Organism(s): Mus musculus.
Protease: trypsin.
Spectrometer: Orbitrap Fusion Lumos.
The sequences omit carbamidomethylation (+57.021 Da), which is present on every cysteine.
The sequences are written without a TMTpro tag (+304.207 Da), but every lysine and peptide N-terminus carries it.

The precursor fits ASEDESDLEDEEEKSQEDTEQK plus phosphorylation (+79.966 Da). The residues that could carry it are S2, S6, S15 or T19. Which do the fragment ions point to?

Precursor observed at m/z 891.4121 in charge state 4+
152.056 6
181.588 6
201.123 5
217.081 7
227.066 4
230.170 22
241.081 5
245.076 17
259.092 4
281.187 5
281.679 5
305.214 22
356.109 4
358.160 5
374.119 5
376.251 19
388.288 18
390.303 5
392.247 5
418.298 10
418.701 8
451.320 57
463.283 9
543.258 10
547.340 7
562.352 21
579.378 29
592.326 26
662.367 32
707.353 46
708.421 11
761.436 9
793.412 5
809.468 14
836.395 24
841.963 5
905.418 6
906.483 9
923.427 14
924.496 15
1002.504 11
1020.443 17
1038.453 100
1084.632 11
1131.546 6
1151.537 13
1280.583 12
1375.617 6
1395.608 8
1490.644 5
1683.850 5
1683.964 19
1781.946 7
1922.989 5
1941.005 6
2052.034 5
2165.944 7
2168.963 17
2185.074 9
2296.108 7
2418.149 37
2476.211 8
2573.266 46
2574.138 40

Site = S15; peptide = ASEDESDLEDEEEKS(ph)QEDTEQK. With the modification on S15 there is a fit to y4 at 809.468 and y5 at 924.496; with it on T19 there is not. The assignment to S15 agrees with b6 at 923.427, b7 at 1038.453 and b8 at 1151.537, while the assignment to S6 does not. S15, not S2, is consistent with b3 at 592.326, b4 at 707.353 and b7 at 1038.453.

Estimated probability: 99%
Assigned peaks: {"y1 +K": 451.320, "y2 +Q": 579.378, "y3 +E": 708.421, "y4 +T": 809.468, "y5 +D": 924.496, "b1 +A": 376.251, "b2 +S": 463.283, "b3 +E": 592.326, "b4 +D": 707.353, "b5 +E": 836.395, "b6 +S": 923.427, "b7 +D": 1038.453, "b8 +L": 1151.537, "b9 +E": 1280.583, "b10 +D": 1395.608, "y2-17": 562.352, "y2-17^2": 281.679, "y5-18": 906.483, "y9-98^2": 841.963, "y11-98": 1941.005, "y13-98": 2185.074, "b6-18": 905.418, "b7-18": 1020.443, "int. SE": 217.081, "int. ED-18": 227.066, "int. EE-18": 241.081, "int. ED": 245.076, "int. EE": 259.092, "int. EDE-18": 356.109, "int. DLE": 358.160, "int. EDE": 374.119, "intact tag": 305.214}